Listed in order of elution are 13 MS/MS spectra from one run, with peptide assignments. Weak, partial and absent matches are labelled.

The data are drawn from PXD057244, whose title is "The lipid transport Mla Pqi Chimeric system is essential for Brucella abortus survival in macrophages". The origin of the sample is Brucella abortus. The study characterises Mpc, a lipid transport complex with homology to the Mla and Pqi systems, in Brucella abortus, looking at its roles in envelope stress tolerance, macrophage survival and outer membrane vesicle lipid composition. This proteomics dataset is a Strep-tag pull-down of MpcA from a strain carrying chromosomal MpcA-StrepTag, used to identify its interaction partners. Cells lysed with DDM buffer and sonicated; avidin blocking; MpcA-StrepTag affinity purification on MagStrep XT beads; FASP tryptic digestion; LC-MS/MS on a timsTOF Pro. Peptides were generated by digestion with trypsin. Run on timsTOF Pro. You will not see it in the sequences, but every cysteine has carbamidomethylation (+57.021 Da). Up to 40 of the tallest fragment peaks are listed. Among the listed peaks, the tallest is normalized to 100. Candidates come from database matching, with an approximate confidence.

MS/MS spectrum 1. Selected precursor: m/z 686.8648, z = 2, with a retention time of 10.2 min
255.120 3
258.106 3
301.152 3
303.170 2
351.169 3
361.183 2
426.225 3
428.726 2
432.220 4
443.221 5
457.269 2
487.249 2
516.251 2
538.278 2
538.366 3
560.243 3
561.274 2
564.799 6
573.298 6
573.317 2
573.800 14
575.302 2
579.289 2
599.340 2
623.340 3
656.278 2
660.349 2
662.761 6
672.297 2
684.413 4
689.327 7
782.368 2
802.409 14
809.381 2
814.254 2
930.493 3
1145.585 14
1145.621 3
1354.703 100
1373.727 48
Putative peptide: QVASGKLQEEQR
Estimated confidence: fairly high
PTMs: none; Molecular formula: C56H97N19O21; Monoisotopic mass: 1371.7106 Da; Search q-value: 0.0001; Protein: Hbd, 3-hydroxybutyryl-CoA dehydrogenase (hbd, Q57AT5); Organism: Brucella abortus; Residues the ladder does not order: Q1-V2, A3-G5, Q8-E9, E10-R12
Matched peaks:
255.120 3 ?
258.106 3 ?
301.152 3 ?
303.170 2 ?
351.169 3 ?
361.183 2 ?
426.225 3 ?
428.726 2 ?
432.220 4 y3
443.221 5 b5
457.269 2 ?
487.249 2 ?
516.251 2 ?
538.278 2 ?
538.366 3 ?
560.243 3 ?
561.274 2 ?
564.799 6 ?
573.298 6 y10++
573.317 2 ?
573.800 14 ?
575.302 2 ?
579.289 2 ?
599.340 2 ?
623.340 3 ?
656.278 2 ?
660.349 2 ?
662.761 6 ?
672.297 2 y5-NH3
684.413 4 b7
689.327 7 y5
782.368 2 ?
802.409 14 y6
809.381 2 ?
814.254 2 ?
930.493 3 y7
1145.585 14 y10
1145.621 3 ?
1354.703 100 ?
1373.727 48 ?

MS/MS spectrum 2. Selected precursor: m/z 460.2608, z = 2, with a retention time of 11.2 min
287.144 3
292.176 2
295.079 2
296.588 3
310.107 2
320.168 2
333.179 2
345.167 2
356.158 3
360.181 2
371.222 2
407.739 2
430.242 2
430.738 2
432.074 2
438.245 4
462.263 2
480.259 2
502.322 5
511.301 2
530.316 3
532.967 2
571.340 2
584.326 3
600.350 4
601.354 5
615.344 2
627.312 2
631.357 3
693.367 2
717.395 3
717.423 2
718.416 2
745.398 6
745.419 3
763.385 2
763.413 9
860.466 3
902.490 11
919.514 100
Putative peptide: RYPITNR
Estimated confidence: fairly high
PTMs: none; Molecular formula: C40H66N14O11; Monoisotopic mass: 918.5035 Da; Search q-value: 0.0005; Protein: Glutamine-dependent NAD(+) synthetase (nadE, Q57DB4); Organism: Brucella abortus; Residues the ladder does not order: P3-I4
Matched peaks:
287.144 3 ?
292.176 2 a2
295.079 2 ?
296.588 3 ?
310.107 2 ?
320.168 2 b2
333.179 2 ?
345.167 2 ?
356.158 3 ?
360.181 2 ?
371.222 2 ?
407.739 2 ?
430.242 2 ?
430.738 2 ?
432.074 2 ?
438.245 4 ?
462.263 2 ?
480.259 2 ?
502.322 5 ?
511.301 2 ?
530.316 3 b4
532.967 2 ?
571.340 2 ?
584.326 3 ?
600.350 4 y5
601.354 5 ?
615.344 2 ?
627.312 2 ?
631.357 3 b5
693.367 2 ?
717.395 3 ?
717.423 2 ?
718.416 2 ?
745.398 6 b6
745.419 3 ?
763.385 2 ?
763.413 9 y6
860.466 3 ?
902.490 11 ?
919.514 100 precursor

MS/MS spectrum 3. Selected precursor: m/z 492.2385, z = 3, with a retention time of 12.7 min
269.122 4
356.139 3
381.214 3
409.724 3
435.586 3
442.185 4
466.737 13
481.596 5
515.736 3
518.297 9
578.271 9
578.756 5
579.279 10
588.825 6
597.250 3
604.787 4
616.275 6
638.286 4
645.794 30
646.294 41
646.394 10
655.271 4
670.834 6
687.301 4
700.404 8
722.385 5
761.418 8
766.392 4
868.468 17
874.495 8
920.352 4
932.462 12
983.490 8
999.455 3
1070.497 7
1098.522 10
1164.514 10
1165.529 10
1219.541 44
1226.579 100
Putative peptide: ALAGDDEREM(ox)PVR
Estimated confidence: fairly high
PTMs: oxidation on M10; Molecular formula: C59H99N19O23S; Monoisotopic mass: 1473.6882 Da; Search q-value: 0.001; Protein: 6-phosphogluconolactonase (pgl, Q578Q8); Organism: Brucella abortus; Residues the ladder does not order: A1-L2, G4-D6, E7-R13
Matched peaks:
269.122 4 ?
356.139 3 ?
381.214 3 ?
409.724 3 ?
435.586 3 ?
442.185 4 ?
466.737 13 y7++
481.596 5 ?
515.736 3 y8-NH3++
518.297 9 ?
578.271 9 ?
578.756 5 ?
579.279 10 ?
588.825 6 ?
597.250 3 ?
604.787 4 ?
616.275 6 ?
638.286 4 ?
645.794 30 y11++
646.294 41 y11++ isotope
646.394 10 ?
655.271 4 ?
670.834 6 ?
687.301 4 ?
700.404 8 ?
722.385 5 ?
761.418 8 ?
766.392 4 ?
868.468 17 y7-CH4SO
874.495 8 ?
920.352 4 ?
932.462 12 y7
983.490 8 y8-CH4SO
999.455 3 ?
1070.497 7 ?
1098.522 10 y9-CH4SO
1164.514 10 ?
1165.529 10 ?
1219.541 44 y10
1226.579 100 y11-CH4SO

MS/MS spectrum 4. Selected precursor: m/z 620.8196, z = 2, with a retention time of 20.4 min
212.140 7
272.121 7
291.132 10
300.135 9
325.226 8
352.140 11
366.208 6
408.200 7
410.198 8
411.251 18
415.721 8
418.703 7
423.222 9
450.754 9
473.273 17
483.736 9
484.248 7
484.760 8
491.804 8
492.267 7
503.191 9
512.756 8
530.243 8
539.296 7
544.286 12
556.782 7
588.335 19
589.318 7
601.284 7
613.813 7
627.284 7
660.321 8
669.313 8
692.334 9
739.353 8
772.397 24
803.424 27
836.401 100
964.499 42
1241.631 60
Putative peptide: YLKPAMAAM(ox)TK
Estimated confidence: low
Next best: YLKPAM(ox)AAMTK (low)
Positional isomers that this scan does not fully resolve.
Protein: Fructose-1,6-bisphosphate aldolase (fbaA, Q578Z2); Organism: Brucella abortus
Matched peaks (best match):
212.140 7 ?
272.121 7 ?
291.132 10 ?
300.135 9 ?
325.226 8 ?
352.140 11 ?
366.208 6 ?
408.200 7 ?
410.198 8 y8-NH3++
411.251 18 ?
415.721 8 ?
418.703 7 y8++
423.222 9 ?
450.754 9 ?
473.273 17 y5-CH4SO
483.736 9 ?
484.248 7 ?
484.760 8 ?
491.804 8 ?
492.267 7 ?
503.191 9 ?
512.756 8 ?
530.243 8 ?
539.296 7 y10++
544.286 12 ?
556.782 7 ?
588.335 19 ?
589.318 7 ?
601.284 7 ?
613.813 7 ?
627.284 7 ?
660.321 8 ?
669.313 8 ?
692.334 9 ?
739.353 8 y7
772.397 24 ?
803.424 27 ?
836.401 100 y8
964.499 42 y9
1241.631 60 ?

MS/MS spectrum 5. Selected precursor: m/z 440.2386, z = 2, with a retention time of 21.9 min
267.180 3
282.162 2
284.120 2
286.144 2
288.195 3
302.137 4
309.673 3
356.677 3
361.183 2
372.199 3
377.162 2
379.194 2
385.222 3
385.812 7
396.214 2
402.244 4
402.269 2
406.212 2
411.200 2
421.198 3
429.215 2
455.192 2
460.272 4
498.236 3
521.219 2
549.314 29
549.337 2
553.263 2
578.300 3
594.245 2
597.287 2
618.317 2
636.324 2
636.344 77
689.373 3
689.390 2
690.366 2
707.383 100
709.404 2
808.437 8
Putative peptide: ATASFNIR
Estimated confidence: high
PTMs: none; Molecular formula: C38H62N12O12; Monoisotopic mass: 878.4610 Da; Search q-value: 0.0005; Protein: Succinyl-diaminopimelate desuccinylase (dapE, Q576T3); Organism: Brucella abortus; Residues the ladder does not order: N6-R8
Matched peaks:
267.180 3 ?
282.162 2 ?
284.120 2 ?
286.144 2 ?
288.195 3 ?
302.137 4 ?
309.673 3 y5-H2O++
356.677 3 ?
361.183 2 ?
372.199 3 ?
377.162 2 ?
379.194 2 ?
385.222 3 y3-NH3
385.812 7 ?
396.214 2 ?
402.244 4 y3
402.269 2 ?
406.212 2 ?
411.200 2 ?
421.198 3 ?
429.215 2 ?
455.192 2 ?
460.272 4 ?
498.236 3 ?
521.219 2 ?
549.314 29 y4
549.337 2 ?
553.263 2 ?
578.300 3 ?
594.245 2 ?
597.287 2 ?
618.317 2 ?
636.324 2 ?
636.344 77 y5
689.373 3 y6-H2O
689.390 2 ?
690.366 2 ?
707.383 100 y6
709.404 2 ?
808.437 8 y7

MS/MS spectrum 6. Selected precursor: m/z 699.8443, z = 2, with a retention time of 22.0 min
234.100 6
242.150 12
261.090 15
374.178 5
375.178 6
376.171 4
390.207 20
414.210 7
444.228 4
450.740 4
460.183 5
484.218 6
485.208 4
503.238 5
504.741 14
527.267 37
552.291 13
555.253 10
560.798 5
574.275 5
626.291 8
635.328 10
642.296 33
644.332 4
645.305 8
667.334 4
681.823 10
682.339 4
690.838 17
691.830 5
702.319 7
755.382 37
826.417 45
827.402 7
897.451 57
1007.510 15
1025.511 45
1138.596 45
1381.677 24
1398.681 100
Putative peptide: EMLQAAIDHSQR
Estimated confidence: high
PTMs: none; Molecular formula: C57H95N19O20S; Monoisotopic mass: 1397.6721 Da; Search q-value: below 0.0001; Protein: Argininosuccinate synthase (argG, Q57FU2); Organism: Brucella abortus; Residues the ladder does not order: S10-R12
Matched peaks:
234.100 6 ?
242.150 12 internal LQ
261.090 15 b2
374.178 5 b3
375.178 6 ?
376.171 4 ?
390.207 20 y3
414.210 7 ?
444.228 4 internal MLQA
450.740 4 ?
460.183 5 ?
484.218 6 b4-H2O
485.208 4 b4-NH3
503.238 5 ?
504.741 14 y9-NH3++
527.267 37 y4
552.291 13 ?
555.253 10 b5-H2O
560.798 5 y10-H2O++
574.275 5 ?
626.291 8 b6-H2O
635.328 10 y11++
642.296 33 y5
644.332 4 ?
645.305 8 ?
667.334 4 ?
681.823 10 ?
682.339 4 ?
690.838 17 precursor-H2O++
691.830 5 ?
702.319 7 ?
755.382 37 y6
826.417 45 y7
827.402 7 ?
897.451 57 y8
1007.510 15 y9-H2O
1025.511 45 y9
1138.596 45 y10
1381.677 24 ?
1398.681 100 precursor

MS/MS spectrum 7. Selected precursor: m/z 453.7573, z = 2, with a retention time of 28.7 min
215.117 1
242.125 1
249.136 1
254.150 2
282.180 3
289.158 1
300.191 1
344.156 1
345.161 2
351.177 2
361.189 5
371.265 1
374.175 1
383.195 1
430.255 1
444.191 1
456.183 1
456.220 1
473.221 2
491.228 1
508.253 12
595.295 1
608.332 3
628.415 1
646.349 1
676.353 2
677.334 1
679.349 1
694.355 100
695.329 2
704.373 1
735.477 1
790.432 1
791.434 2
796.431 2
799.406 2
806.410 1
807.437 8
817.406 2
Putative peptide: VISVFEGR
Estimated confidence: high
PTMs: none; Molecular formula: C41H67N11O12; Monoisotopic mass: 905.4971 Da; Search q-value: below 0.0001; Protein: ADP/GDP-polyphosphate phosphotransferase (BruAb1_0323, Q57F61); Organism: Brucella abortus; Residues the ladder does not order: E6-R8
Matched peaks:
215.117 1 y2-NH3
242.125 1 ?
249.136 1 ?
254.150 2 ?
282.180 3 b3-H2O
289.158 1 ?
300.191 1 b3
344.156 1 y3-NH3
345.161 2 ?
351.177 2 ?
361.189 5 y3
371.265 1 ?
374.175 1 ?
383.195 1 ?
430.255 1 ?
444.191 1 ?
456.183 1 ?
456.220 1 ?
473.221 2 ?
491.228 1 y4-NH3
508.253 12 y4
595.295 1 ?
608.332 3 ?
628.415 1 ?
646.349 1 ?
676.353 2 ?
677.334 1 y6-NH3
679.349 1 ?
694.355 100 y6
695.329 2 ?
704.373 1 ?
735.477 1 ?
790.432 1 ?
791.434 2 ?
796.431 2 ?
799.406 2 ?
806.410 1 ?
807.437 8 y7
817.406 2 ?

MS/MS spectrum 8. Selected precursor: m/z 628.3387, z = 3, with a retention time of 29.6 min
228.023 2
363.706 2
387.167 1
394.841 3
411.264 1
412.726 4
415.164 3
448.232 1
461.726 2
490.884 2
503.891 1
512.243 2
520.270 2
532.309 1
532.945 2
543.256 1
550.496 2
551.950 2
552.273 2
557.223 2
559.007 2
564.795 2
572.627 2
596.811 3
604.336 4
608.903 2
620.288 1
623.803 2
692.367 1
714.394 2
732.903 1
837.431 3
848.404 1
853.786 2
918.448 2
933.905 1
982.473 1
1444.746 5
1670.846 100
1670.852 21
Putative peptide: VIPEGMKPIANEGLSAEK
Estimated confidence: fairly high
PTMs: none; Molecular formula: C82H139N21O27S; Monoisotopic mass: 1881.9870 Da; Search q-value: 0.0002; Protein: PRC-barrel domain-containing protein (BruAb1_1649, Q57BL5); Organism: Brucella abortus; Residues the ladder does not order: V1-I2, P3-E4, G5-K7, P8-I9, A10-E12, G13-K18
Matched peaks:
228.023 2 ?
363.706 2 ?
387.167 1 ?
394.841 3 ?
411.264 1 ?
412.726 4 ?
415.164 3 internal PEGM
448.232 1 ?
461.726 2 ?
490.884 2 ?
503.891 1 ?
512.243 2 ?
520.270 2 ?
532.309 1 ?
532.945 2 ?
543.256 1 internal PEGMK
550.496 2 ?
551.950 2 ?
552.273 2 ?
557.223 2 ?
559.007 2 ?
564.795 2 y11++
572.627 2 ?
596.811 3 ?
604.336 4 y6
608.903 2 ?
620.288 1 ?
623.803 2 ?
692.367 1 ?
714.394 2 ?
732.903 1 ?
837.431 3 ?
848.404 1 ?
853.786 2 ?
918.448 2 y9
933.905 1 ?
982.473 1 ?
1444.746 5 y14
1670.846 100 y16
1670.852 21 ?

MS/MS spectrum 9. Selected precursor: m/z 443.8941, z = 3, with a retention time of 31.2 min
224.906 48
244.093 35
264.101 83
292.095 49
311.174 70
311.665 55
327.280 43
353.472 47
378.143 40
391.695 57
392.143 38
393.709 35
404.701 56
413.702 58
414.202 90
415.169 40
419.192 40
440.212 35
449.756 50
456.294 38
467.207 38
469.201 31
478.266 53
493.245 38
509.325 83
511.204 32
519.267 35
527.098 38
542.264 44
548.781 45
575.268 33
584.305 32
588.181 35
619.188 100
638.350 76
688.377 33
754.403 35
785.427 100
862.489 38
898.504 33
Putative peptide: NETSLFESFKK
Estimated confidence: fairly high
PTMs: none; Molecular formula: C60H92N14O20; Monoisotopic mass: 1328.6612 Da; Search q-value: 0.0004; Protein: Putative binding protein BruAb2_0648 (BruAb2_0648, Q577X5); Organism: Brucella abortus; Residues the ladder does not order: N1-E2, T3-S4, E7-K11
Matched peaks:
224.906 48 ?
244.093 35 b2
264.101 83 ?
292.095 49 ?
311.174 70 ?
311.665 55 ?
327.280 43 ?
353.472 47 ?
378.143 40 ?
391.695 57 ?
392.143 38 ?
393.709 35 ?
404.701 56 ?
413.702 58 ?
414.202 90 ?
415.169 40 ?
419.192 40 ?
440.212 35 ?
449.756 50 y7++
456.294 38 ?
467.207 38 ?
469.201 31 ?
478.266 53 ?
493.245 38 ?
509.325 83 ?
511.204 32 ?
519.267 35 ?
527.098 38 ?
542.264 44 ?
548.781 45 ?
575.268 33 ?
584.305 32 ?
588.181 35 ?
619.188 100 ?
638.350 76 y5
688.377 33 ?
754.403 35 ?
785.427 100 y6
862.489 38 ?
898.504 33 y7

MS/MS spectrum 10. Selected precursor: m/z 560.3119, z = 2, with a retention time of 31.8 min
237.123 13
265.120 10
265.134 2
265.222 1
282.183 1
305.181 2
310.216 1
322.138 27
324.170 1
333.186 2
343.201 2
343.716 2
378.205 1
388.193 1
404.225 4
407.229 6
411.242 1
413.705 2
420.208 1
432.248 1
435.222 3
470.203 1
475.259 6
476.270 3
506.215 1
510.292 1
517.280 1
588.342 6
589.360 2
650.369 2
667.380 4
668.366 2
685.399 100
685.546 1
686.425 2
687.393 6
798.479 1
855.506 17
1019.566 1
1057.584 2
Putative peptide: TYGLPIAASAR
Estimated confidence: high
PTMs: none; Molecular formula: C50H82N14O15; Monoisotopic mass: 1118.6084 Da; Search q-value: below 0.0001; Protein: Putative binding protein BruAb2_0484 (BruAb2_0484, Q578M8); Organism: Brucella abortus; Residues the ladder does not order: T1-Y2, S9-R11
Matched peaks:
237.123 13 a2
265.120 10 b2
265.134 2 ?
265.222 1 ?
282.183 1 ?
305.181 2 ?
310.216 1 ?
322.138 27 b3
324.170 1 ?
333.186 2 y3
343.201 2 y7++
343.716 2 ?
378.205 1 ?
388.193 1 ?
404.225 4 y4
407.229 6 a4
411.242 1 ?
413.705 2 ?
420.208 1 ?
432.248 1 ?
435.222 3 b4
470.203 1 ?
475.259 6 y5
476.270 3 ?
506.215 1 ?
510.292 1 ?
517.280 1 ?
588.342 6 y6
589.360 2 ?
650.369 2 ?
667.380 4 y7-H2O
668.366 2 y7-NH3
685.399 100 y7
685.546 1 ?
686.425 2 ?
687.393 6 ?
798.479 1 y8
855.506 17 y9
1019.566 1 ?
1057.584 2 ?

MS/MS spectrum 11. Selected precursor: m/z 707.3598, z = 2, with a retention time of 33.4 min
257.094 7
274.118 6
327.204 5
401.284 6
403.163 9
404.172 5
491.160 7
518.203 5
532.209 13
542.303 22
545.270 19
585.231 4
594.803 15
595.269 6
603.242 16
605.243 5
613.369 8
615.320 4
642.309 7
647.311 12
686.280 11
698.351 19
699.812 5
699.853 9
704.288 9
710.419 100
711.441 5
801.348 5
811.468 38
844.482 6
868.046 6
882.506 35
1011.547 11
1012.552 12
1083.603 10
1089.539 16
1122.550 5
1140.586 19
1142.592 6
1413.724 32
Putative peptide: LCEEATPPDLLR
Estimated confidence: high
PTMs: only the fixed ones; Molecular formula: C60H100N16O21S; Monoisotopic mass: 1412.6970 Da; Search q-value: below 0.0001; Protein: Threonine--tRNA ligase (thrS, Q57D65); Organism: Brucella abortus; Residues the ladder does not order: L1-C2, P8-D9, L10-R12
Matched peaks:
257.094 7 ?
274.118 6 b2
327.204 5 ?
401.284 6 y3
403.163 9 b3
404.172 5 ?
491.160 7 ?
518.203 5 ?
532.209 13 b4
542.303 22 ?
545.270 19 ?
585.231 4 b5-H2O
594.803 15 ?
595.269 6 ?
603.242 16 b5
605.243 5 ?
613.369 8 y5
615.320 4 ?
642.309 7 y11-NH3++
647.311 12 ?
686.280 11 b6-H2O
698.351 19 precursor-H2O++
699.812 5 ?
699.853 9 ?
704.288 9 b6
710.419 100 y6
711.441 5 ?
801.348 5 b7
811.468 38 y7
844.482 6 ?
868.046 6 ?
882.506 35 y8
1011.547 11 y9
1012.552 12 y9 isotope
1083.603 10 ?
1089.539 16 ?
1122.550 5 ?
1140.586 19 y10
1142.592 6 ?
1413.724 32 ?

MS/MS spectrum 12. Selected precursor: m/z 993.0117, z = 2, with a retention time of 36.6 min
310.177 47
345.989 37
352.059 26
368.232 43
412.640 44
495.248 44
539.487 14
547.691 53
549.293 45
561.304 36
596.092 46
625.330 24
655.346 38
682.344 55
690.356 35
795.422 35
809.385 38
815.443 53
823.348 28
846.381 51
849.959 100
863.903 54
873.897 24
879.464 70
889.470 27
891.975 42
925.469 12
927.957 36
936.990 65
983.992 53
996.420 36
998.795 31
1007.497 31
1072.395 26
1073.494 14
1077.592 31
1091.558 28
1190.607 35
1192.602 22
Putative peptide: LDEPNLLTEAAKEDTVAR
Estimated confidence: low
Matched peaks:
310.177 47 ?
345.989 37 ?
352.059 26 ?
368.232 43 ?
412.640 44 ?
495.248 44 ?
539.487 14 ?
547.691 53 ?
549.293 45 ?
561.304 36 y5
596.092 46 ?
625.330 24 ?
655.346 38 ?
682.344 55 b6
690.356 35 ?
795.422 35 b7
809.385 38 ?
815.443 53 ?
823.348 28 ?
846.381 51 ?
849.959 100 ?
863.903 54 ?
873.897 24 ?
879.464 70 ?
889.470 27 y8
891.975 42 ?
925.469 12 ?
927.957 36 y17-NH3++
936.990 65 ?
983.992 53 precursor-H2O++
996.420 36 ?
998.795 31 ?
1007.497 31 b9-H2O
1072.395 26 ?
1073.494 14 ?
1077.592 31 ?
1091.558 28 ?
1190.607 35 y11
1192.602 22 ?

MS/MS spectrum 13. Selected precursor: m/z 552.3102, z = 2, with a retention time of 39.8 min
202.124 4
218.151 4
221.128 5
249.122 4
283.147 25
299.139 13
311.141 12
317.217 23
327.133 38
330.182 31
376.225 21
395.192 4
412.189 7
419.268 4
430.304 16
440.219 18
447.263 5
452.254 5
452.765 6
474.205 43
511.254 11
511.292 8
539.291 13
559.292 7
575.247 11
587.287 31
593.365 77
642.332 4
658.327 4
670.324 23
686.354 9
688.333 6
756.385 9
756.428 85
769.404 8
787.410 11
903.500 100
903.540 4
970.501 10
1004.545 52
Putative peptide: VTFYYLVAK
Estimated confidence: high
PTMs: none; Molecular formula: C56H82N10O13; Monoisotopic mass: 1102.6063 Da; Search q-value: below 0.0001; Protein: DUF2853 domain-containing protein (BruAb1_1395, Q57CA8); Organism: Brucella abortus; Residues the ladder does not order: A8-K9
Matched peaks:
202.124 4 ?
218.151 4 y2
221.128 5 internal TF-CO
249.122 4 internal TF
283.147 25 ?
299.139 13 internal YY-CO
311.141 12 internal FY
317.217 23 y3
327.133 38 internal YY
330.182 31 b3-H2O
376.225 21 internal YLV
395.192 4 ?
412.189 7 internal TFY
419.268 4 ?
430.304 16 y4
440.219 18 internal YYL
447.263 5 internal YLVA
452.254 5 y7++
452.765 6 ?
474.205 43 internal FYY
511.254 11 b4
511.292 8 ?
539.291 13 internal YYLV
559.292 7 ?
575.247 11 internal TFYY
587.287 31 internal FYYL
593.365 77 y5
642.332 4 ?
658.327 4 ?
670.324 23 ?
686.354 9 ?
688.333 6 ?
756.385 9 ?
756.428 85 y6
769.404 8 b6-H2O
787.410 11 b6
903.500 100 y7
903.540 4 ?
970.501 10 ?
1004.545 52 y8